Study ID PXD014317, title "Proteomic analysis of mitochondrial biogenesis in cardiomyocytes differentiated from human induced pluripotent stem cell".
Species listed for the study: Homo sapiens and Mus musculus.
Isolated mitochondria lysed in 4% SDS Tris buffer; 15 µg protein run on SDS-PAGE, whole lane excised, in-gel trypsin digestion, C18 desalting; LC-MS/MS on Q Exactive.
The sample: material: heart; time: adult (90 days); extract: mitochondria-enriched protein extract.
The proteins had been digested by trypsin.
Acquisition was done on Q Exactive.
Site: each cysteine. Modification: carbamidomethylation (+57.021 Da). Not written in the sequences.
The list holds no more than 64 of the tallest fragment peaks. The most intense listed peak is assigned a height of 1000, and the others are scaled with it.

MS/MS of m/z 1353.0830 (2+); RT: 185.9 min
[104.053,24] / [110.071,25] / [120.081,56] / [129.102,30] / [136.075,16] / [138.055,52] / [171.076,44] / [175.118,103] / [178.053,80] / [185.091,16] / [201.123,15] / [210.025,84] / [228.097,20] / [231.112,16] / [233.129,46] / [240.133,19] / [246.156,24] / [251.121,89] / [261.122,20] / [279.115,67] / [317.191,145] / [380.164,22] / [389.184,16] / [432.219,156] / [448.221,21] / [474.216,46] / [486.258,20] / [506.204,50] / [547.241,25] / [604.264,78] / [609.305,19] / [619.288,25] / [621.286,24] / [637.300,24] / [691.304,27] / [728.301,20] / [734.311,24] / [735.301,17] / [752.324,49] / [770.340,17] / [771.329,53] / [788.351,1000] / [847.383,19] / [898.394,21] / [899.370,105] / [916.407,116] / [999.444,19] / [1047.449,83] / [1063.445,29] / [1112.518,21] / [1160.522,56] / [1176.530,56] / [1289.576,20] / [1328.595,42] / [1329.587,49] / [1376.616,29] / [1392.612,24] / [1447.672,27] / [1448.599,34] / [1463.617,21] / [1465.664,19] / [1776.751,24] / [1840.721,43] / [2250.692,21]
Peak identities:
mz,ion
788.351,y_8+
432.219,y_4+
317.191,y_3+
916.407,y_9+
899.370,y_9-NH3+
175.118,y_1+
251.121,a_2+
1047.449,y_10+
604.264,y_6+
279.115,b_2+
120.081,Imm-F
1160.522,y_11+
771.329,y_8-NH3+
506.204,b_5-H2O+
752.324,b_7+
1840.721,y_17+
1376.616,y_13+
691.304,y_7+
547.241,y_5+
619.288,b_6-H2O+
246.156,y_2+
1776.751,y_17-CH4SO+
104.053,Imm-M
734.311,b_7-H2O+
637.300,b_6+
380.164,b_3+
898.394,y_9-H2O+
1289.576,y_12+
609.305,a_6+
770.340,y_8-H2O+
185.091,internal PS
Top hit: MFTSGIDLMDM[Oxidation]ASELMQPSGDDAAR - 60%; or MFTSGIDLM[Oxidation]DMASELMQPSGDDAAR - 40%
The site of the modification is ambiguous.
Protein: Delta(3,5)-Delta(2,4)-dienoyl-CoA isomerase, mitochondrial (Ech1, O35459) | Protein's organism: Mus musculus